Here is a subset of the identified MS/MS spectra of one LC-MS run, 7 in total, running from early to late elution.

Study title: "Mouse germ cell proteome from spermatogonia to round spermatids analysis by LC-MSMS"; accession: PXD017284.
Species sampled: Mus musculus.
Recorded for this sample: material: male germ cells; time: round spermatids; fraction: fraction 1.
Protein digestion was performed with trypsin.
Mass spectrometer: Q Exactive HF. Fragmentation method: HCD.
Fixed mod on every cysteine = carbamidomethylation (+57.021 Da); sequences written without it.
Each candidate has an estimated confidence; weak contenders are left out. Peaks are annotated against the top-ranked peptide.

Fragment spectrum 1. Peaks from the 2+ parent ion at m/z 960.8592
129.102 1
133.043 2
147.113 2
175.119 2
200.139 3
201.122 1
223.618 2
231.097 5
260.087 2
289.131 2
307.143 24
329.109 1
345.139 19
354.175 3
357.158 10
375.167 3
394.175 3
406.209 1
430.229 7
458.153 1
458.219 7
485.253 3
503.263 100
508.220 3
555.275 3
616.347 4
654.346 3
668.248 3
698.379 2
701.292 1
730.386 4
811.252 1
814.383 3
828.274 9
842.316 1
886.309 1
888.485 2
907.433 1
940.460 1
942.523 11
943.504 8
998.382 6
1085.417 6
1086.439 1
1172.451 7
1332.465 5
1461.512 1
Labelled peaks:
mz,ion
147.11,y1+ +K
307.14,y2+ +C
394.18,y3+ +S
508.22,y4+ +N
668.25,y5+ +C
828.27,y6+ +C
998.38,y8+ +GI
1085.42,y9+ +S
1172.45,y10+ +S
1332.47,y11+ +C
1461.51,y12+ +E
201.12,b2+ +LS
129.10,y1-H2O+
289.13,y2-H2O+
811.25,y6-NH3+
260.09,internal-SDG
133.04,immonium C(cam)
Candidate sequences:
  LSDGSECSSGICCNSCK	0.99
Elemental formula: C70H117N23O32S4
Mass error: -4.1 ppm
Explained intensity: 27%

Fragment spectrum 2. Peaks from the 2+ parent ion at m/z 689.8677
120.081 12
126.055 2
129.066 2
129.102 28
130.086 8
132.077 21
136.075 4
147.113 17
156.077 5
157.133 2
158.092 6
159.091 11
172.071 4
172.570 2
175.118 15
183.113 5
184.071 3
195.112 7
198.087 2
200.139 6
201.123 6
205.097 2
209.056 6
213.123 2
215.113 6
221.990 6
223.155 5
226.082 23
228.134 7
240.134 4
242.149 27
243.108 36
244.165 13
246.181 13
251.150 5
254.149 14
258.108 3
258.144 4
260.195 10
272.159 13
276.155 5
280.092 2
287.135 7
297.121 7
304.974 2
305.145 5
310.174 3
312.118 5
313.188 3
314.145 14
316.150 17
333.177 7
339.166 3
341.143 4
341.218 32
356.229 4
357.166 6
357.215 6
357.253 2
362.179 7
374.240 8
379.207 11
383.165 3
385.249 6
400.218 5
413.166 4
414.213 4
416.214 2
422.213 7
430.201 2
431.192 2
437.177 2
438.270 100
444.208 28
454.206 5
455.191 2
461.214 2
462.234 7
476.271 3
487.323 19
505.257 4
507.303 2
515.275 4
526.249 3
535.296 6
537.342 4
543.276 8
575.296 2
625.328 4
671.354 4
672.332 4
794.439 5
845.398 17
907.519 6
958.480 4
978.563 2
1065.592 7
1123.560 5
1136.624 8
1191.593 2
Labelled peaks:
mz,ion
147.11,y1+ +K
244.17,y2+ +P
341.22,y3+ +P
438.27,y4+ +P
537.34,y5+ +V
794.44,y7+ +QE
907.52,y8+ +I
978.56,y9+ +A
1065.59,y10+ +S
1136.62,y11+ +A
243.11,b2+ +NQ
314.15,b3+ +A
129.10,y1-H2O+
130.09,y1-NH3+
226.08,b2-NH3+
297.12,b3-NH3+
383.17,b4-H2O+
454.21,b5-H2O+
455.19,b5-NH3+
215.11,a2+
254.15,internal-SAI-H2O
272.16,internal-SAI
287.14,internal-QAS
313.19,internal-AIQ
400.22,internal-SAIQ
Candidate sequences:
  NQASAIQEVPPPK	0.99
Elemental formula: C60H99N17O20
Mass error: -3.2 ppm
Explained intensity: 44%

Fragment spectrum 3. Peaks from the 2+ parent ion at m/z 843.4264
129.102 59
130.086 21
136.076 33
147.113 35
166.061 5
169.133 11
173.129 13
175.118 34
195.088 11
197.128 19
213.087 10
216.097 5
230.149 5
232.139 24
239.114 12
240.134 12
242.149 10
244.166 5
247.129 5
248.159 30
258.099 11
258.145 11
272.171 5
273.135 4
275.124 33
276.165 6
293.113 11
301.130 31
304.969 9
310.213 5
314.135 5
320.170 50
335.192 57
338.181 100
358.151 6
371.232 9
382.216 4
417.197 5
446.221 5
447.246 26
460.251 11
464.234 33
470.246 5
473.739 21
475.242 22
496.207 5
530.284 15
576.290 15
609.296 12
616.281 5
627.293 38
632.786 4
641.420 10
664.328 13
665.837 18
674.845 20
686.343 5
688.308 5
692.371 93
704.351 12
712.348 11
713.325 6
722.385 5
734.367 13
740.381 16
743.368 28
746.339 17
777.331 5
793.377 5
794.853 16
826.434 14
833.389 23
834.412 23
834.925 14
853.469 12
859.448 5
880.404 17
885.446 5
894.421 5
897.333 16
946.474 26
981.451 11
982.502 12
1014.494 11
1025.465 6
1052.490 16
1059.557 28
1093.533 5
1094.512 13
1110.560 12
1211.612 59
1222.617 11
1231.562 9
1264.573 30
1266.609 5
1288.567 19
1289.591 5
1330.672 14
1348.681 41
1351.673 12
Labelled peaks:
mz,ion
147.11,y1+ +K
248.16,y2+ +T
335.19,y3+ +S
464.23,y4+ +E
627.29,y5+ +Y
740.38,y6+ +L
853.47,y7+ +L
982.50,y8+ +E
1110.56,y9+ +Q
1211.61,y10+ +T
1348.68,y11+ +H
674.85,y11++
743.37,y12++ +H
338.18,b3+ +SLH
475.24,b4+ +H
576.29,b5+ +T
704.35,b6+ +Q
833.39,b7+ +E
417.20,b7++
946.47,b8+ +L
473.74,b8++
1059.56,b9+ +L
530.28,b9++
1222.62,b10+ +Y
1351.67,b11+ +E
129.10,y1-H2O+
130.09,y1-NH3+
230.15,y2-H2O+
446.22,y4-H2O+
609.30,y5-H2O+
1093.53,y9-NH3+
1330.67,y11-H2O+
665.84,y11-H2O++
734.37,y12-H2O++
320.17,b3-H2O+
686.34,b6-H2O+
173.13,a2+
447.25,a4+
834.41,parent-H2O++
834.93,parent-NH3++
239.11,internal-HT
247.13,internal-HH-CO
275.12,internal-HH
293.11,internal-YE
136.08,immonium Y
Candidate sequences:
  SLHHTQELLYESTK	0.99
Elemental formula: C74H116N20O25
Mass error: -2.3 ppm
Explained intensity: 62%

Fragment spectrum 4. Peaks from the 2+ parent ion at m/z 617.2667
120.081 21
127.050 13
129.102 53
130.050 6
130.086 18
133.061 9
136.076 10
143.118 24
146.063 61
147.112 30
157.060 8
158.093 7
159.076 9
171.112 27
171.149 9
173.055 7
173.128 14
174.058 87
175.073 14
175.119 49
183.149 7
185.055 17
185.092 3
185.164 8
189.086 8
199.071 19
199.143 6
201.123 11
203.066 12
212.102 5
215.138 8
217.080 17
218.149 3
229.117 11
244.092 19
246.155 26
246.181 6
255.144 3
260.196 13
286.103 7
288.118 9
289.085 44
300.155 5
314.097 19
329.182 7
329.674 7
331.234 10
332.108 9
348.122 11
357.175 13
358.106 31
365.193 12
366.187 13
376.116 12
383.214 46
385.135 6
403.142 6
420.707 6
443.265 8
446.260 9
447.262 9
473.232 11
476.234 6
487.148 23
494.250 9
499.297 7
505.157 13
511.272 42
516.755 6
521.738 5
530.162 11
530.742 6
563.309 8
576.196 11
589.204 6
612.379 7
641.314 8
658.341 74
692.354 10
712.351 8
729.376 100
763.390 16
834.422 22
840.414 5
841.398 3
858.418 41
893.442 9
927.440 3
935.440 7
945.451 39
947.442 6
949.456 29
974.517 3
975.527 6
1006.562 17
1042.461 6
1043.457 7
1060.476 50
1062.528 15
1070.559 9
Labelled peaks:
mz,ion
175.12,y1+ +R
246.16,y2+ +A
383.21,y3+ +H
511.27,y4+ +Q
658.34,y5+ +F
329.67,y5++
729.38,y6+ +A
365.19,y6++
858.42,y7+ +E
945.45,y8+ +S
473.23,y8++
1060.48,y9+ +D
530.74,y9++
174.06,b1+ +(+42.01)-M
289.09,b2+ +D
376.12,b3+ +S
505.16,b4+ +E
576.20,b5+ +A
158.09,y1-NH3+
366.19,y3-NH3+
494.25,y4-NH3+
641.31,y5-NH3+
712.35,y6-NH3+
840.41,y7-H2O+
841.40,y7-NH3+
420.71,y7-H2O++
927.44,y8-H2O+
1042.46,y9-H2O+
1043.46,y9-NH3+
521.74,y9-H2O++
358.11,b3-H2O+
487.15,b4-H2O+
146.06,a1+
348.12,a3+
185.06,internal-DS-H2O
189.09,internal-SE-CO
199.07,internal-SE-H2O
203.07,internal-DS
217.08,internal-SE
288.12,internal-SEA
314.10,internal-DSE-H2O
332.11,internal-DSE
403.14,internal-DSEA
120.08,immonium F
Candidate sequences:
  (+42.01)-MDSEAFQHAR	0.99
Elemental formula: C51H76N16O18S
Mass error: -4.5 ppm
Explained intensity: 62%

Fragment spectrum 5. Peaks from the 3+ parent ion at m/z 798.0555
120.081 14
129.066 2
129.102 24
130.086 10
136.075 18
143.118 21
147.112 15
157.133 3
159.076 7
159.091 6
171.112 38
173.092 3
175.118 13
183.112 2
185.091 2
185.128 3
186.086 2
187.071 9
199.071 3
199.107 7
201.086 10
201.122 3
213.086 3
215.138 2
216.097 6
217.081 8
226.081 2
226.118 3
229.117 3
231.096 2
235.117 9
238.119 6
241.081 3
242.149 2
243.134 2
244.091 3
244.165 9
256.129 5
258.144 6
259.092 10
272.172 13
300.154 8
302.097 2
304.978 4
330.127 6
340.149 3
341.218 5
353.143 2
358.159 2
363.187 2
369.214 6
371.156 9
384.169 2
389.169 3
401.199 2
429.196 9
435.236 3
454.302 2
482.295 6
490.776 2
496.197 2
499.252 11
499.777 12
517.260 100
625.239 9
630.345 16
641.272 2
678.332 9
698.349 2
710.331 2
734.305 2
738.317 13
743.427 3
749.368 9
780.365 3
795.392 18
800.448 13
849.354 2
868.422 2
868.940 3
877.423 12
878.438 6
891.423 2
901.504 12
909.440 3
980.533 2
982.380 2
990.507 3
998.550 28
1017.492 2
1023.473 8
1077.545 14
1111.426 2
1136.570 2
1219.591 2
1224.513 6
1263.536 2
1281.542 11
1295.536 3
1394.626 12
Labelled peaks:
mz,ion
147.11,y1+ +K
363.19,y3+ +SE
517.26,y5+ +PG
630.35,y6+ +I
743.43,y7+ +I
800.45,y8+ +G
901.50,y9+ +T
998.55,y10+ +P
499.78,y10++
171.11,b2+ +VA
300.15,b3+ +E
429.20,b4+ +E
891.42,b8+
1281.54,b11+ +CTE
641.27,b11++
1394.63,b12+ +L
129.10,y1-H2O+
130.09,y1-NH3+
258.14,y2-H2O+
173.09,y3-H2O++
499.25,y5-H2O+
980.53,y10-H2O+
490.78,y10-H2O++
1263.54,b11-H2O+
143.12,a2+
401.20,a4+
159.08,internal-TG
199.07,internal-SE-H2O
199.11,internal-PT
201.09,internal-AE
201.12,internal-EV-CO
213.09,internal-TE-H2O
215.14,internal-EL-CO
217.08,internal-SE
229.12,internal-EV
231.10,internal-TE
235.12,internal-PH
238.12,internal-PTG-H2O
241.08,internal-EE-H2O
243.13,internal-EL
256.13,internal-PTG
259.09,internal-EE
330.13,internal-AEE
340.15,internal-EEV-H2O
358.16,internal-EEV
369.21,internal-LPTG
371.16,internal-PGSE
482.30,internal-PTGII
496.20,internal-PHCT
625.24,internal-PHCTE
738.32,internal-PHCTEL
Candidate sequences:
  VAEEVEPHCTELPTGIIPGSEK	0.99
Elemental formula: C103H166N26O37S
Mass error: -7.6 ppm
Explained intensity: 66%

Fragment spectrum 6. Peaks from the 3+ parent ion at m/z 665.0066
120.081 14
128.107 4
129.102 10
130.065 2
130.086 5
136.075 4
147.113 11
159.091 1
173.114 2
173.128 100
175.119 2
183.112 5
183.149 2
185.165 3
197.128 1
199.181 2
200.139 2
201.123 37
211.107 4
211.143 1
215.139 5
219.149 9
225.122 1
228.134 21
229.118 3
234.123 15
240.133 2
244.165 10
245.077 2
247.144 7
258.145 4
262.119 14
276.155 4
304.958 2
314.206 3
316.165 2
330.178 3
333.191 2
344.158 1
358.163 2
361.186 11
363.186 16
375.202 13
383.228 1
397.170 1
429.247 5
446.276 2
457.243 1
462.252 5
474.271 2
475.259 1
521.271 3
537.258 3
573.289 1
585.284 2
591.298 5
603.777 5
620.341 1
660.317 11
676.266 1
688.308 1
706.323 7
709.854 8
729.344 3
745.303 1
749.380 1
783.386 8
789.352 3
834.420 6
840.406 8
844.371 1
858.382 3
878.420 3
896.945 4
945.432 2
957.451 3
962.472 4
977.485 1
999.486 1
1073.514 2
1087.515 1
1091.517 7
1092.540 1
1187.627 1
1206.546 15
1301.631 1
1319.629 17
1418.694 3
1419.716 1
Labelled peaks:
mz,ion
147.11,y1+ +K
276.16,y2+ +E
363.19,y3+ +S
462.25,y4+ +V
591.30,y5+ +E
706.32,y6+ +D
834.42,y7+ +K
962.47,y8+ +Q
1091.52,y9+ +E
1206.55,y10+ +D
603.78,y10++
1319.63,y11+ +L
660.32,y11++
1418.69,y12+ +V
709.85,y12++
783.39,y13++ +F
840.41,y14++ +N
896.95,y15++ +L
201.12,b2+ +SL
314.21,b3+ +L
129.10,y1-H2O+
130.09,y1-NH3+
258.15,y2-H2O+
573.29,y5-H2O+
688.31,y6-H2O+
1073.51,y9-H2O+
537.26,y9-H2O++
183.11,b2-H2O+
173.13,a2+
200.14,internal-LN-CO
219.15,internal-FV-CO
228.13,internal-LN
229.12,internal-LD
234.12,internal-NF-CO
245.08,internal-DE
247.14,internal-FV
262.12,internal-NF
361.19,internal-NFV
375.20,internal-LNF
474.27,internal-LNFV
120.08,immonium F
Candidate sequences:
  SLLNFVLDEQKDEVSEK	0.99
Elemental formula: C87H141N21O32
Mass error: -3.6 ppm
Explained intensity: 79%

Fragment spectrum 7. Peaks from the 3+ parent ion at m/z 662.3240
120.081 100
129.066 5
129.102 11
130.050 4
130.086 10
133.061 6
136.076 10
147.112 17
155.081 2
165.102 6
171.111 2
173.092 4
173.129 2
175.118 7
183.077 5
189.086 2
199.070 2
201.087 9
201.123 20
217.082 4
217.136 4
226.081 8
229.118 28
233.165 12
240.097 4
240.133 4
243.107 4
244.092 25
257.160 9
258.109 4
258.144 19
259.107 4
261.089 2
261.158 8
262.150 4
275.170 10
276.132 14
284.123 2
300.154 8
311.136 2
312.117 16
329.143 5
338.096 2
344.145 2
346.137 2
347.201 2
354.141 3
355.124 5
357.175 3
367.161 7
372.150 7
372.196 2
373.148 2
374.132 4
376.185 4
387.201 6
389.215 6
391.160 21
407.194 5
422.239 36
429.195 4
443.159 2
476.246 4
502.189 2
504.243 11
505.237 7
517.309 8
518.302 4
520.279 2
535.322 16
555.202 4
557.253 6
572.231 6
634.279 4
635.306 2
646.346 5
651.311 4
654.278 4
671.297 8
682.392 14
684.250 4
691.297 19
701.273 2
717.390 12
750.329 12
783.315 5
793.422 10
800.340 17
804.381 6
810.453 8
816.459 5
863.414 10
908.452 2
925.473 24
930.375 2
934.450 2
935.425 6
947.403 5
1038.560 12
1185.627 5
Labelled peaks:
mz,ion
147.11,y1+ +K
275.17,y2+ +Q
422.24,y3+ +F
535.32,y4+ +I
682.39,y5+ +F
810.45,y6+ +Q
925.47,y7+ +D
1038.56,y8+ +I
1185.63,y9+ +F
229.12,b2+ +VE
300.15,b3+ +A
429.20,b4+ +E
557.25,b5+ +Q
671.30,b6+ +N
800.34,b7+ +E
947.40,b8+ +F
129.10,y1-H2O+
130.09,y1-NH3+
257.16,y2-H2O+
258.14,y2-NH3+
517.31,y4-H2O+
793.42,y6-NH3+
908.45,y7-NH3+
934.45,y15-H2O++
783.32,b7-NH3+
930.38,b8-NH3+
201.12,a2+
173.09,internal-EA-CO
183.08,internal-EA-H2O
201.09,internal-EA
226.08,internal-NE-H2O
233.17,internal-FI-CO
240.10,internal-EQ-H2O
243.11,internal-QN
244.09,internal-NE
258.11,internal-EQ
261.16,internal-FI
276.13,internal-QF
354.14,internal-EQN-H2O
357.18,internal-IDQ
372.15,internal-EQN
373.15,internal-NEF-H2O
376.19,internal-FID
389.22,internal-QFI
391.16,internal-NEF
504.24,internal-NEFI
120.08,immonium F
Candidate sequences:
  VEAEQNEFIDQFIFQK	0.99
Elemental formula: C91H133N21O29
Mass error: -3.8 ppm
Explained intensity: 69%
Probable second peptide in the scan: QAEMLDDLMEK (2+), giving b3+ 329.14, y3+ 407.19, y4+ 520.28, y5+ 635.31, y6+ 750.33, y7+ 863.41